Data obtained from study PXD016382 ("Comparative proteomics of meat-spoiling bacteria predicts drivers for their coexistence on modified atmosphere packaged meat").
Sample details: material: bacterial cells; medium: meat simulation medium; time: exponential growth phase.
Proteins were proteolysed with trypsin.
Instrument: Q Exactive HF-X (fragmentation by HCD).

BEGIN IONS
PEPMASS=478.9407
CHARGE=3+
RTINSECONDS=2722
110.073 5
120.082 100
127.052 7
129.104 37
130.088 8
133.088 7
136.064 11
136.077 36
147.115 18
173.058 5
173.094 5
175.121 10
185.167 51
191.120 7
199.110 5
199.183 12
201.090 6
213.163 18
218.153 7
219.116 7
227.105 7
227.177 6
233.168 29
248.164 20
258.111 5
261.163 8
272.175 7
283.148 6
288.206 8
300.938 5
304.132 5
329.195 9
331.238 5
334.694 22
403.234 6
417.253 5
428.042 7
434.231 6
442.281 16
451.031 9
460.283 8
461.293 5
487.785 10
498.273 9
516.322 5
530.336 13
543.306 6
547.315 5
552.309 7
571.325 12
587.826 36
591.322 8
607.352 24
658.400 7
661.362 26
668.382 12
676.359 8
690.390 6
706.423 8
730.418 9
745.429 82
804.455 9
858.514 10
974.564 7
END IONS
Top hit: LFAEGLKEIGETK - secure
Modifications: none; Formula: C65H107N15O21; Monoisotopic mass: 1433.7766 Da; Precursor error: +16.5 ppm; Neutral mass: 1433.800 Da; Order not fixed by the main ion series: G5-L6, G10-E11
Fragment annotation: 147.115 is y1 +K; 248.164 is y2 +T; 434.231 is y4 +GE; 547.315 is y5 +I; 676.359 is y6 +E; 804.455 is y7 +K; 974.564 is y9 +GL; 487.785 is y9²⁺; 552.309 is y10²⁺ +E; 587.826 is y11²⁺ +A; 661.362 is y12²⁺ +F; 261.163 is b2 +LF; 129.104 is y1-H2O; 130.088 is y1-NH3; 543.306 is y10-H2O²⁺; 233.168 is a2; 258.111 is internal AEG; 120.082 is imm(F)
Probably mixed in: VLSQLELR (2+), giving 175.121 is y1; 213.163 is b2; 288.206 is y2; 417.253 is y3; 530.336 is y4; 658.400 is y5; 745.429 is y6; 858.514 is y7